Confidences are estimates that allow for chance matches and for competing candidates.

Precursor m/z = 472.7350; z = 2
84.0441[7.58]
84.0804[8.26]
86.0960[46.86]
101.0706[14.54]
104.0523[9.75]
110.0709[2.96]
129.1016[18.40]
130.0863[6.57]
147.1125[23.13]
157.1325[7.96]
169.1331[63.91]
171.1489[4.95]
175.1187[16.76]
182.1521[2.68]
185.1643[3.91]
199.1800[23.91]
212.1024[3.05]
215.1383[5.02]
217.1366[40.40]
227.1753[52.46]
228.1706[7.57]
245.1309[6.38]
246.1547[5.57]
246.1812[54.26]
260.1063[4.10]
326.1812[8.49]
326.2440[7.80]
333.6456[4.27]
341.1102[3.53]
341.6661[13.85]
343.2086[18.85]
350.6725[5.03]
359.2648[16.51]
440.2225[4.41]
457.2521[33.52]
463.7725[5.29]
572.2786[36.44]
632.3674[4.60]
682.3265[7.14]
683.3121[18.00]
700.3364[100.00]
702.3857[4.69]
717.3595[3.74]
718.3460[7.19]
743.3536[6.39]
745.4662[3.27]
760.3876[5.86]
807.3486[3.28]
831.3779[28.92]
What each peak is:
| m/z | ion |
|---|---|
| 175.1187 | y1 +R |
| 246.1547 | y2 +A |
| 343.2086 | y3 +P |
| 457.2521 | y4 +N |
| 572.2786 | y5 +D |
| 700.3364 | y6 +Q |
| 350.6725 | y6++ |
| 831.3779 | y7 +M |
| 245.1309 | b2 +LM |
| 326.1812 | y3-NH3 |
| 440.2225 | y4-NH3 |
| 682.3265 | y6-H2O |
| 683.3121 | y6-NH3 |
| 341.6661 | y6-H2O++ |
| 217.1366 | a2 |
| 212.1024 | int. NP |
| 260.1063 | int. MQ |
| 84.0441 | imm Q-NH3 |
| 86.0960 | imm L/I |
| 101.0706 | imm Q |
| 104.0523 | imm M |
Top hit: LMQDNPAR - 99%
Molecular formula: C38H65N13O13S
Calculated mass: 943.4546 Da
Mass error: +0.9 ppm
Explained intensity: 54%
Neutral mass: 943.455 Da
Order not fixed by the main ion series: none

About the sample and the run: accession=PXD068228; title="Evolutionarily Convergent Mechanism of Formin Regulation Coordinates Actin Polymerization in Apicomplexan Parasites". The sample was prepared from Toxoplasma gondii ME49. Conditions of this sample: strain: ME49; extract: in-gel tryptic digest. The digestion used trypsin. Spectra from Orbitrap Eclipse.